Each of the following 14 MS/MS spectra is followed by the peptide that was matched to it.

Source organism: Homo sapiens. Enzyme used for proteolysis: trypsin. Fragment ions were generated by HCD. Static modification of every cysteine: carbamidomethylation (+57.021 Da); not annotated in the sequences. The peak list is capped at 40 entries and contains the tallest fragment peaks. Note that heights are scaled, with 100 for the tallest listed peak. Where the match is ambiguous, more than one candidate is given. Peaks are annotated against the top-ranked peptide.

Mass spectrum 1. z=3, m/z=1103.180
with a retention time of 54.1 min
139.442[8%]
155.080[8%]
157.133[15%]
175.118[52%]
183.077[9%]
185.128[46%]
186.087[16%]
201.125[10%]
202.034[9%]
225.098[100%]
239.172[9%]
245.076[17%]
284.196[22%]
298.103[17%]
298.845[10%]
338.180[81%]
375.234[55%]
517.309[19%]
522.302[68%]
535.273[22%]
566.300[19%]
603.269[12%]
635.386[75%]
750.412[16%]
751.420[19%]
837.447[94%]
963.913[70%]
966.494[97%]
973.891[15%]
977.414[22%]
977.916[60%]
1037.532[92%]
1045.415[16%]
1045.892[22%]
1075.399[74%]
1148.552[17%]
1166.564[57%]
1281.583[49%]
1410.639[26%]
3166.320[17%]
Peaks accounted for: 157.133 [internal-AL-CO] | 175.118 [y1] | 185.128 [internal-AL] | 186.087 [internal-GQ] | 201.125 [internal-SI] | 245.076 [internal-ED] | 284.196 [internal-ALV] | 375.234 [y3] | 522.302 [y4] | 635.386 [y5] | 750.412 [y6] | 837.447 [y7] | 966.494 [y8] | 1037.532 [y9] | 1148.552 [y10-H2O] | 1166.564 [y10] | 1281.583 [y11] | 1410.639 [y12]
Peptide matches:
* (+43.01)-KALVLDCHYPEDEVGQEDEAESDIFSIR	90%
Theoretical neutral mass: 3306.4987 Da
Intensity explained: 56%
Backbone bonds with an ion: 11 of 27
Organism: Homo sapiens
Observed mass: 3306.518 Da

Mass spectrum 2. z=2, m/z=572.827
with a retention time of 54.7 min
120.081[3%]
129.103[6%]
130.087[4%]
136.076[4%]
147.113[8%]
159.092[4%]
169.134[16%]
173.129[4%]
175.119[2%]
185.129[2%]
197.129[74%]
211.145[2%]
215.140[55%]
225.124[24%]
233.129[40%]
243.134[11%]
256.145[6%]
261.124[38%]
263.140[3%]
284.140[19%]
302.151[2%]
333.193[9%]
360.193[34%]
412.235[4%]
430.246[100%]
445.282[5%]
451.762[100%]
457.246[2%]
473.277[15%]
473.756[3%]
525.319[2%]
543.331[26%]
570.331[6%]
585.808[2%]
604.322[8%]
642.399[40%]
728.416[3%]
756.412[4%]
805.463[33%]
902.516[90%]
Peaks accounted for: 129.103 [y1-H2O] | 130.087 [y1-NH3] | 136.076 [Imm-Y] | 147.113 [y1] | 159.092 [Imm-W] | 211.145 [internal-LP] | 215.140 [a2] | 225.124 [b2-H2O] | 233.129 [internal-PY-CO] | 243.134 [b2] | 256.145 [internal-PW-CO] | 261.124 [internal-PY] | 263.140 [internal-YV] | 284.140 [internal-PW] | 333.193 [y2] | 360.193 [internal-PYV] | 412.235 [y3-H2O] | 430.246 [y3] | 451.762 [y7++] | 473.277 [internal-LPYV] | 525.319 [y4-H2O] | 543.331 [y4] | 570.331 [internal-PYVLP] | 642.399 [y5] | 756.412 [internal-PYVLPW] | 805.463 [y6] | 902.516 [y7]
Peptide matches:
* (+42.01)-SLPYVLPWK	99%
Theoretical neutral mass: 1143.6328 Da
Intensity explained: 85%
Backbone bonds with an ion: 7 of 8
Organism: Homo sapiens
Observed mass: 1143.639 Da

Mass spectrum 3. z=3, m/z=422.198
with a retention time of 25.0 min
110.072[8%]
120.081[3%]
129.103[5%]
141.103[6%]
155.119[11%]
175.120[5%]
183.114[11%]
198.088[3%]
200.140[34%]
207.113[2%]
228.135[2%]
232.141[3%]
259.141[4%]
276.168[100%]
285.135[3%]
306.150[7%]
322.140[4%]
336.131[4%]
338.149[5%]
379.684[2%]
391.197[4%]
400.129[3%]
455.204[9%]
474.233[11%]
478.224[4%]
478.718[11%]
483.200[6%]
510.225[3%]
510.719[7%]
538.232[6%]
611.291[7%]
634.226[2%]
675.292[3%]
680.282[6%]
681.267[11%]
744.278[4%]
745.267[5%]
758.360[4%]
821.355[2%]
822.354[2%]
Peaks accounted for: 110.072 [Imm-H] | 120.081 [Imm-F] | 175.120 [y1] | 200.140 [a2] | 228.135 [b2] | 259.141 [y2-NH3] | 276.168 [y2] | 285.135 [internal-FH] | 306.150 [y5-CH4SO++] | 338.149 [y5++] | 391.197 [y3] | 400.129 [internal-HM(+15.99)D] | 455.204 [y7++] | 474.233 [y4-CH4SO] | 510.225 [y8-H2O++] | 510.719 [y8-NH3++] | 538.232 [y4] | 611.291 [y5-CH4SO] | 675.292 [y5] | 758.360 [y6-CH4SO] | 822.354 [y6]
Peptide matches:
* NIQSFHM(+15.99)DTR	99%
Theoretical neutral mass: 1263.5666 Da
Intensity explained: 69%
Backbone bonds with an ion: 8 of 9
Organism: Homo sapiens
Observed mass: 1263.572 Da

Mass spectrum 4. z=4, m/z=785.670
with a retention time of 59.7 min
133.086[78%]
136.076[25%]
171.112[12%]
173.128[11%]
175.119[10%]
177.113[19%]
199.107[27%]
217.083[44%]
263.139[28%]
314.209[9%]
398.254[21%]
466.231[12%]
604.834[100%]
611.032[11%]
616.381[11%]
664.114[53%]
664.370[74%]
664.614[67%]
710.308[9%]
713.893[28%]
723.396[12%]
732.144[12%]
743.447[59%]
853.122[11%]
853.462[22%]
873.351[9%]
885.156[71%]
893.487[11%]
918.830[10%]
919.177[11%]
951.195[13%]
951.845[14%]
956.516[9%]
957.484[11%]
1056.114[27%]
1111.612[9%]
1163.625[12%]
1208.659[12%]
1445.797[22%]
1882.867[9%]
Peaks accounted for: 175.119 [y1] | 217.083 [b2] | 466.231 [internal-PPGVD] | 604.834 [y12++] | 743.447 [y7] | 885.156 [y27+++] | 918.830 [y28+++] | 951.195 [y29+++] | 957.484 [b20-NH3++] | 1111.612 [y11] | 1208.659 [y12]
Peptide matches:
* TDAPTPGSNSTPGLRPVPGKPPGVDPLASSLR via the M+1 peak	90%
Theoretical neutral mass: 3137.6469 Da
Intensity explained: 35%
Backbone bonds with an ion: 8 of 31
Organism: Homo sapiens
Observed mass: 3138.651 Da (M+1 peak)

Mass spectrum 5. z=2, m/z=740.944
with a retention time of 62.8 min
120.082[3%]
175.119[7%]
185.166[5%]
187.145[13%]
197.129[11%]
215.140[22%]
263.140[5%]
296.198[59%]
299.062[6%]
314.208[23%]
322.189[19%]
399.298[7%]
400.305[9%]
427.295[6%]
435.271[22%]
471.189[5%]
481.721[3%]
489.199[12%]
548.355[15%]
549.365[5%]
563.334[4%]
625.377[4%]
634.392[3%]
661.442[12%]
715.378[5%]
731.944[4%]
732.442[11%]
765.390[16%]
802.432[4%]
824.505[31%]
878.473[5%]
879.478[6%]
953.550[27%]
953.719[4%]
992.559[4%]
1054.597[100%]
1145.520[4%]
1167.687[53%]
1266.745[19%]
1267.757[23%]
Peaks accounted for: 120.082 [Imm-F] | 175.119 [y1] | 187.145 [a2] | 197.129 [b2-H2O] | 215.140 [b2] | 296.198 [b3-H2O] | 314.208 [b3] | 322.189 [y2] | 399.298 [a4] | 427.295 [b4] | 435.271 [y3] | 548.355 [y4] | 661.442 [y5] | 731.944 [precursor-H2O++] | 802.432 [b7-H2O] | 824.505 [y6] | 953.550 [y7] | 1054.597 [y8] | 1167.687 [y9] | 1266.745 [y10] | 1267.757 [y10 iso1]
Peptide matches:
* LTVITEYLLLFR	99%
Theoretical neutral mass: 1479.8701 Da
Intensity explained: 81%
Backbone bonds with an ion: 10 of 11
Organism: Homo sapiens
Observed mass: 1479.873 Da

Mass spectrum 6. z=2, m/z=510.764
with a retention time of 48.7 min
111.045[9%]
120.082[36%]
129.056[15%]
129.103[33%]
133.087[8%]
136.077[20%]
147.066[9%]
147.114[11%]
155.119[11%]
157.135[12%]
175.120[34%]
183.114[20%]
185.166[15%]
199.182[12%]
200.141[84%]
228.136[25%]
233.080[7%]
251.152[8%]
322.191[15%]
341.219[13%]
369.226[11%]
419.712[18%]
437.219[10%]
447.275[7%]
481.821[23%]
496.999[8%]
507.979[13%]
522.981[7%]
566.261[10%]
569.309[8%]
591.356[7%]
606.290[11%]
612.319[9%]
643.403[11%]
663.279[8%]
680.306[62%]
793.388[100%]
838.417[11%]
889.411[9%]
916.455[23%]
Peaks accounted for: 120.082 [Imm-F] | 175.120 [y1] | 200.141 [a2] | 228.136 [b2] | 341.219 [b3] | 437.219 [y3] | 566.261 [y4] | 663.279 [y5-NH3] | 680.306 [y5] | 793.388 [y6]
Peptide matches:
* NLLNEFDR	99%
Theoretical neutral mass: 1019.5036 Da
Intensity explained: 50%
Backbone bonds with an ion: 5 of 7
Organism: Homo sapiens
Observed mass: 1019.513 Da

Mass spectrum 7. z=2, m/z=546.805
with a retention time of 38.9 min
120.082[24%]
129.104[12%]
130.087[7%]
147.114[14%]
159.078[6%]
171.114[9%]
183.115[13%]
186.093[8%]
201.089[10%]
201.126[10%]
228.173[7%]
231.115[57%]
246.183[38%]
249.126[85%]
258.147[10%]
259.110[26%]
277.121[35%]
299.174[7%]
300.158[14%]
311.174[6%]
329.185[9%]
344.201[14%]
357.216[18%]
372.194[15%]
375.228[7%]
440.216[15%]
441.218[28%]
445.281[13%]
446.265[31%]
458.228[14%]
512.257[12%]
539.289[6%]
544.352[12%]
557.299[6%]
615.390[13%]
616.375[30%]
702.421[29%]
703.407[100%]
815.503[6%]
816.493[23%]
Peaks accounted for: 120.082 [Imm-F] | 129.104 [y1-H2O] | 130.087 [y1-NH3] | 147.114 [y1] | 159.078 [internal-SA] | 171.114 [internal-AV] | 183.115 [internal-IS-H2O] | 201.089 [internal-AQ(+0.98)] | 201.126 [internal-IS] | 228.173 [y2-H2O] | 246.183 [y2] | 249.126 [a2] | 258.147 [internal-SAV] | 259.110 [b2-H2O] | 277.121 [b2] | 300.158 [internal-VAQ(+0.98)] | 329.185 [internal-SAVA] | 357.216 [y3-H2O] | 372.194 [b3-H2O] | 375.228 [y3] | 446.265 [y4] | 616.375 [y6] | 703.407 [y7] | 816.493 [y8]
Peptide matches:
* EFISAVAQ(+0.98)VK	99%
Theoretical neutral mass: 1091.5863 Da
Intensity explained: 69%
Backbone bonds with an ion: 7 of 9
Organism: Homo sapiens
Observed mass: 1091.595 Da

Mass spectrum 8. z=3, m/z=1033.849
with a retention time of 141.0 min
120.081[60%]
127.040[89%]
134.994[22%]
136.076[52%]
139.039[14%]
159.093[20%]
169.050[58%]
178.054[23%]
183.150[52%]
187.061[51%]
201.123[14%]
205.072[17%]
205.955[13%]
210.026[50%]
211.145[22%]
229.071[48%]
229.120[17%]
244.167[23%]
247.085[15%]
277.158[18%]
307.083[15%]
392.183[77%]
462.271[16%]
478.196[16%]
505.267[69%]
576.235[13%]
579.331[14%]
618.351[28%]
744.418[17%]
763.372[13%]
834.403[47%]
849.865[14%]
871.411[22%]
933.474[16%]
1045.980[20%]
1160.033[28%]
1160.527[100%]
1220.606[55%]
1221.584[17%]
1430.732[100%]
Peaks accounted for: 120.081 [Imm-F] | 136.076 [Imm-Y] | 159.093 [Imm-W] | 183.150 [internal-IP-CO] | 201.123 [a2] | 211.145 [internal-IP] | 229.120 [b2] | 277.158 [internal-LY] | 392.183 [b3] | 478.196 [internal-SDQF] | 505.267 [b4] | 618.351 [b5] | 763.372 [y6] | 834.403 [y7] | 933.474 [y8] | 1220.606 [y10] | 1430.732 [y12]
Peptide matches:
* DLYLISQMDSDQFIPIWTVANMEEIK	90%
Theoretical neutral mass: 3098.4981 Da
Intensity explained: 49%
Backbone bonds with an ion: 9 of 25
Organism: Homo sapiens
Observed mass: 3098.525 Da

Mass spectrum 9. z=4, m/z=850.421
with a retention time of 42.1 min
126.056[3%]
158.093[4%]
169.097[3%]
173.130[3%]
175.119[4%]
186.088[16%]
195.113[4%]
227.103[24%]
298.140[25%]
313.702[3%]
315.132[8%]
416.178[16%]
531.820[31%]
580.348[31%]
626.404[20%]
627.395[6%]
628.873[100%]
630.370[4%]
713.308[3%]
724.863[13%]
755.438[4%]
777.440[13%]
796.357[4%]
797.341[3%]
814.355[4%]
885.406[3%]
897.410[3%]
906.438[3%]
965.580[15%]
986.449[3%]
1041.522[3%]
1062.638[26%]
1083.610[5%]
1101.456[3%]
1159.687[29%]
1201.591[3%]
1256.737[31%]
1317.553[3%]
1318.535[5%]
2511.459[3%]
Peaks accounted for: 158.093 [a2] | 169.097 [internal-AP] | 175.119 [y1] | 186.088 [b2] | 195.113 [internal-PP] | 227.103 [internal-PE] | 298.140 [internal-PEA] | 313.702 [y6++] | 315.132 [b3] | 416.178 [b4] | 531.820 [y10++] | 580.348 [y11++] | 626.404 [y6] | 628.873 [y12++] | 713.308 [b7] | 755.438 [y7] | 777.440 [y15++] | 796.357 [b8-H2O] | 797.341 [b8-NH3] | 814.355 [b8] | 965.580 [y9] | 1062.638 [y10] | 1159.687 [y11] | 1256.737 [y12]
Peptide matches:
* NAETPEATTQQETDTDLPEAPPPPLEPAVIAR	90%
Theoretical neutral mass: 3397.6525 Da
Intensity explained: 86%
Backbone bonds with an ion: 13 of 31
Organism: Homo sapiens
Observed mass: 3397.655 Da

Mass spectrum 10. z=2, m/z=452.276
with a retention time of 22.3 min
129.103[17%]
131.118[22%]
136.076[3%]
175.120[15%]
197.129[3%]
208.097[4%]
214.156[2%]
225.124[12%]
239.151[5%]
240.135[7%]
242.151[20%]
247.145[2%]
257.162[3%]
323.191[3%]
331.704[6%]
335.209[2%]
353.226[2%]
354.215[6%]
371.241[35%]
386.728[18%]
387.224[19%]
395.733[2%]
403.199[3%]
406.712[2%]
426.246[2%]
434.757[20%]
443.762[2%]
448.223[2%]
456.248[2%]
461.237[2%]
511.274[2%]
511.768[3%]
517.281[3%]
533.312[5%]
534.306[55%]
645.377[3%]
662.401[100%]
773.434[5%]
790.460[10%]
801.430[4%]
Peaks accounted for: 136.076 [Imm-Y] | 175.120 [y1] | 197.129 [internal-PV] | 214.156 [a2] | 225.124 [b2-NH3] | 242.151 [b2] | 257.162 [y2-NH3] | 323.191 [y5-NH3++] | 331.704 [y5++] | 354.215 [y3-NH3] | 371.241 [y3] | 387.224 [y6-NH3++] | 395.733 [y6++] | 443.762 [precursor-NH3++] | 517.281 [y4-NH3] | 533.312 [b4] | 534.306 [y4] | 645.377 [y5-NH3] | 662.401 [y5] | 773.434 [y6-NH3] | 790.460 [y6]
Peptide matches:
* LQKYPVR	99%
Theoretical neutral mass: 902.5338 Da
Intensity explained: 72%
Backbone bonds with an ion: 5 of 6
Organism: Homo sapiens
Observed mass: 902.537 Da

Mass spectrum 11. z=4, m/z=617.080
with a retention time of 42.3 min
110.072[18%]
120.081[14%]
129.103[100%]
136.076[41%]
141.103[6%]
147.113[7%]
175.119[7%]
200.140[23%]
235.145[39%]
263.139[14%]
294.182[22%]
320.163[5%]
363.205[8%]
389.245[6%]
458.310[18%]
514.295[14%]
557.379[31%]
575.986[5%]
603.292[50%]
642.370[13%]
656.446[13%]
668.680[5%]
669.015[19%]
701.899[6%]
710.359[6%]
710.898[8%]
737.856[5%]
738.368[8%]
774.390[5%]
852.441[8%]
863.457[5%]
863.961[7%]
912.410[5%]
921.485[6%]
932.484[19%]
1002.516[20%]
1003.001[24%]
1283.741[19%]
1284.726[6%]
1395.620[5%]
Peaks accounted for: 110.072 [Imm-H] | 120.081 [Imm-F] | 136.076 [Imm-Y] | 175.119 [y1] | 200.140 [b2] | 363.205 [b3] | 458.310 [y4] | 557.379 [y5] | 575.986 [y16+++] | 642.370 [y12++] | 656.446 [y6] | 668.680 [y18+++] | 701.899 [y13-H2O++] | 710.898 [y13++] | 1002.516 [y18++] | 1283.741 [y12]
Peptide matches:
* AKYVYDSAFHPDTGEKVVLIGR	90%
Theoretical neutral mass: 2464.2751 Da
Intensity explained: 39%
Backbone bonds with an ion: 10 of 21
Organism: Homo sapiens
Observed mass: 2464.291 Da

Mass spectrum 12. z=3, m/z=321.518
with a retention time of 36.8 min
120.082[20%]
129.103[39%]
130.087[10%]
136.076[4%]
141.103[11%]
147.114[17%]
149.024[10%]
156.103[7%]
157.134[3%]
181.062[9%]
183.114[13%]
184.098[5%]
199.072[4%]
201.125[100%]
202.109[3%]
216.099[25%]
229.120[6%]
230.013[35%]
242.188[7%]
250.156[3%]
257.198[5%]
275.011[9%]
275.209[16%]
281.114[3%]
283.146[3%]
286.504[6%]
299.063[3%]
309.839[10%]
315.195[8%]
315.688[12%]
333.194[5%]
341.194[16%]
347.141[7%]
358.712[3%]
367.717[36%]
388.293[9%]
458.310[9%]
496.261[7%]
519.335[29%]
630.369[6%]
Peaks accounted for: 129.103 [y1-H2O] | 130.087 [y1-NH3] | 147.114 [y1] | 201.125 [a2] | 216.099 [internal-SQ] | 229.120 [b2] | 242.188 [internal-LK] | 257.198 [y2-H2O] | 275.209 [y2] | 315.688 [y5-NH3++] | 347.141 [internal-SQM] | 358.712 [y6-H2O++] | 367.717 [y6++] | 388.293 [y3] | 519.335 [y4] | 630.369 [y5-NH3]
Peptide matches:
* DLSQMLKK	99%
Theoretical neutral mass: 961.5267 Da
Intensity explained: 62%
Backbone bonds with an ion: 5 of 7
Organism: Homo sapiens
Observed mass: 961.532 Da

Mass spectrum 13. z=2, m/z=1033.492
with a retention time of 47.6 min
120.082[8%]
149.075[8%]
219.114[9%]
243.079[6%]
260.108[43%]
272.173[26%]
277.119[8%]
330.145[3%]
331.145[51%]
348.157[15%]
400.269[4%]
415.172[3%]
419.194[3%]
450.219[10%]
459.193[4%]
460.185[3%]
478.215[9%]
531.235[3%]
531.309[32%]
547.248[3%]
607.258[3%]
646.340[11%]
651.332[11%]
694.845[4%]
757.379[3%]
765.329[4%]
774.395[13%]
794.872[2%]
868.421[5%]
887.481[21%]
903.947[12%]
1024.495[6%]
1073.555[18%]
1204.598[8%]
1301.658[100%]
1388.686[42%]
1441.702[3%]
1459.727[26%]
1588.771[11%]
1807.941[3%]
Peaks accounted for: 120.082 [Imm-F] | 219.114 [internal-AF] | 243.079 [b2-NH3] | 260.108 [b2] | 272.173 [y2] | 277.119 [internal-FE] | 330.145 [internal-AFE-H2O] | 331.145 [b3] | 348.157 [internal-AFE] | 400.269 [y3] | 419.194 [internal-AFEA] | 450.219 [a4] | 478.215 [b4] | 531.309 [y4] | 607.258 [b5] | 646.340 [y5] | 651.332 [y10++] | 694.845 [y11++] | 765.329 [b7] | 774.395 [y6] | 868.421 [y14++] | 887.481 [y7] | 903.947 [y15++] | 1024.495 [precursor-H2O++] | 1073.555 [y8] | 1204.598 [y9] | 1301.658 [y10] | 1388.686 [y11] | 1459.727 [y12] | 1588.771 [y13]
Peptide matches:
* MQAFEASPMWLQDMKPR	99%
Theoretical neutral mass: 2064.9584 Da
Intensity explained: 93%
Backbone bonds with an ion: 14 of 16
Organism: Homo sapiens
Observed mass: 2064.969 Da

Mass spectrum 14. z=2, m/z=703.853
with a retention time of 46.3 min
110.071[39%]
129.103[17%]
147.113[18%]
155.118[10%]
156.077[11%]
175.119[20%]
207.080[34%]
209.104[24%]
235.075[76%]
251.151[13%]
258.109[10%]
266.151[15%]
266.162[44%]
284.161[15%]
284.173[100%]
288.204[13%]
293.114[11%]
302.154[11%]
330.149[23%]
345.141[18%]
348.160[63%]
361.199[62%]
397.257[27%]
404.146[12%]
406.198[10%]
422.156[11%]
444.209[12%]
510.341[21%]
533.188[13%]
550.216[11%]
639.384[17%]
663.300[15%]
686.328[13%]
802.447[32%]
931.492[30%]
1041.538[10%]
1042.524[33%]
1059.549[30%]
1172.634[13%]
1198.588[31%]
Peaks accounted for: 110.071 [Imm-H] | 129.103 [y1-H2O] | 147.113 [y1] | 207.080 [a2] | 235.075 [b2] | 251.151 [internal-IH] | 258.109 [internal-QE] | 266.162 [y2-H2O] | 284.161 [b3-CH4SO] | 284.173 [y2] | 293.114 [internal-EY] | 330.149 [b3-H2O] | 348.160 [b3] | 397.257 [y3] | 404.146 [internal-EYE-H2O] | 406.198 [internal-YEL] | 422.156 [internal-EYE] | 510.341 [y4] | 550.216 [internal-QEYE] | 639.384 [y5] | 802.447 [y6] | 931.492 [y7] | 1041.538 [y8-H2O] | 1042.524 [y8-NH3] | 1059.549 [y8] | 1172.634 [y9]
Peptide matches:
* M(+15.99)SIQEYELIHK	99%
Theoretical neutral mass: 1405.6912 Da
Intensity explained: 73%
Backbone bonds with an ion: 9 of 10
Organism: Homo sapiens
Observed mass: 1405.691 Da